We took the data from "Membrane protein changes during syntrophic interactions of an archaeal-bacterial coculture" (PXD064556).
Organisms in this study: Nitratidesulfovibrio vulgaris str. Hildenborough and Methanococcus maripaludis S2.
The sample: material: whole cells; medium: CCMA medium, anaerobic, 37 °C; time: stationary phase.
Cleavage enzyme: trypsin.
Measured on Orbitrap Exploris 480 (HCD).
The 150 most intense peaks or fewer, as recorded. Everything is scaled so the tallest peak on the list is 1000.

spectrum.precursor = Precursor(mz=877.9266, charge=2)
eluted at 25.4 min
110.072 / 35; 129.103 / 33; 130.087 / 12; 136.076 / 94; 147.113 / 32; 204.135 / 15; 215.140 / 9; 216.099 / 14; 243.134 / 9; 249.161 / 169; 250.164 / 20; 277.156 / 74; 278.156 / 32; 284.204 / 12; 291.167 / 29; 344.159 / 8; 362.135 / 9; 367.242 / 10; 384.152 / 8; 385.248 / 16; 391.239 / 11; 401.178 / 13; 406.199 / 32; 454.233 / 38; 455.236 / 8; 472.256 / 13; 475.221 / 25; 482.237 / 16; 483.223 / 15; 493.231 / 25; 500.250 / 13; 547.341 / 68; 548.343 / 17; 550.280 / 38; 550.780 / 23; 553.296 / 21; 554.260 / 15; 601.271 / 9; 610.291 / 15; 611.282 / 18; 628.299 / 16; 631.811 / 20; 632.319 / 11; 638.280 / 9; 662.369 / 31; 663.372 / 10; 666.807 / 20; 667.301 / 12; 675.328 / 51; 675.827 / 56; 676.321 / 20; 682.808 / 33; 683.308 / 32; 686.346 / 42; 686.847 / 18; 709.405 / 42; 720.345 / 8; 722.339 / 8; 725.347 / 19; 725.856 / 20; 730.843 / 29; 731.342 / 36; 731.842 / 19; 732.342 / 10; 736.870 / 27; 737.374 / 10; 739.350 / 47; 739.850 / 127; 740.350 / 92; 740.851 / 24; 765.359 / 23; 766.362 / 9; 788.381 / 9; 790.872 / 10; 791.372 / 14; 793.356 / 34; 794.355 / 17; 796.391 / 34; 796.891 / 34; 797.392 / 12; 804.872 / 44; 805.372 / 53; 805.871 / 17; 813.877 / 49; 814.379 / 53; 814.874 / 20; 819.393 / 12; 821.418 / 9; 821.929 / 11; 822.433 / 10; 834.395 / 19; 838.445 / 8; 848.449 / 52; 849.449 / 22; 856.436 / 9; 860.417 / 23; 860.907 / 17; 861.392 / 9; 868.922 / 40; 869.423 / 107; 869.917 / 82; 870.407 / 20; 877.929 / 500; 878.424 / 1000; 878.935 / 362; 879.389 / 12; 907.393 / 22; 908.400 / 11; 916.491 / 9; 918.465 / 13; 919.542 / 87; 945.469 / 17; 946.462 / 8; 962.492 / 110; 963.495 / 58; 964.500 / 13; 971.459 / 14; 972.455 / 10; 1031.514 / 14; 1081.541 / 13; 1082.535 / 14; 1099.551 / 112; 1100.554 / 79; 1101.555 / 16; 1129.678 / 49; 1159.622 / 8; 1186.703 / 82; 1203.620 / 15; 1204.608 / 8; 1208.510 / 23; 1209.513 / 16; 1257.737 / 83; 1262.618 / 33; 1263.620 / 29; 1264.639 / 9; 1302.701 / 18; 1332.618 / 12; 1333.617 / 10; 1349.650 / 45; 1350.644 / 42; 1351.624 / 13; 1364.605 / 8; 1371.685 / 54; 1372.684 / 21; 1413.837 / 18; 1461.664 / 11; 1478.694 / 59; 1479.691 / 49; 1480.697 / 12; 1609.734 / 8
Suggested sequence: YIESYHNWDRLMK [99%]
Mods: none
Formula: C80H115N21O22S
Theoretical neutral mass: 1753.8246 Da
Cleavages seen: 12 of 12
Source protein: Fructose-1,6-bisphosphatase (glpX, Q72BU5)
Location: 308-320
Species: Nitratidesulfovibrio vulgaris
Precursor neutral mass: 1753.839 Da
Residues the ladder does not order: none
Marked peaks: 110.072: imm. H, 129.103: y1-H2O, 130.087: y1-NH3, 136.076: imm. Y, 147.113: y1, 215.140: int. IE-CO, 243.134: int. IE, 249.161: a2, 250.164: a2 iso1, 277.156: b2, 278.156: b2 iso1, 391.239: y3, 406.199: b3, 475.221: b4-H2O, 493.231: b4, 547.341: y4, 548.343: y4 iso1, 550.280: y8²⁺, 550.780: y8²⁺ iso1, 631.811: y9²⁺, 632.319: y9²⁺ iso1, 638.280: b5-H2O, 662.369: y5, 663.372: y5 iso1, 675.328: y10²⁺, 675.827: y10²⁺ iso1, 682.808: b10²⁺, 683.308: b10²⁺ iso1, 730.843: b11-NH3²⁺, 731.342: y11-NH3²⁺, 731.842: y11-NH3²⁺ iso1, 732.342: y11-NH3²⁺ iso2, 739.350: b11²⁺, 739.850: y11²⁺, 740.350: y11²⁺ iso1, 740.851: y11²⁺ iso2, 765.359: a6, 766.362: a6 iso1, 793.356: b6, 794.355: b6 iso1, 796.391: y12²⁺, 796.891: y12²⁺ iso1, 797.392: y12²⁺ iso2, 804.872: b12²⁺, 805.372: b12²⁺ iso1, 805.871: b12²⁺ iso2, 848.449: y6, 849.449: y6 iso1, 868.922: prec-H2O²⁺, 877.929: prec²⁺, 878.424: prec²⁺ iso1, 907.393: b7, 908.400: b7 iso1, 945.469: y7-NH3, 962.492: y7, 963.495: y7 iso1, 964.500: y7 iso2, 1081.541: y8-H2O, 1082.535: y8-NH3, 1099.551: y8, 1100.554: y8 iso1, 1101.555: y8 iso2, 1208.510: b9, 1209.513: b9 iso1, 1262.618: y9, 1263.620: y9 iso1, 1332.618: y10-NH3, 1333.617: y10-NH3 iso1, 1349.650: y10, 1350.644: y10 iso1, 1364.605: b10, 1461.664: y11-NH3, 1478.694: y11, 1479.691: y11 iso1, 1480.697: y11 iso2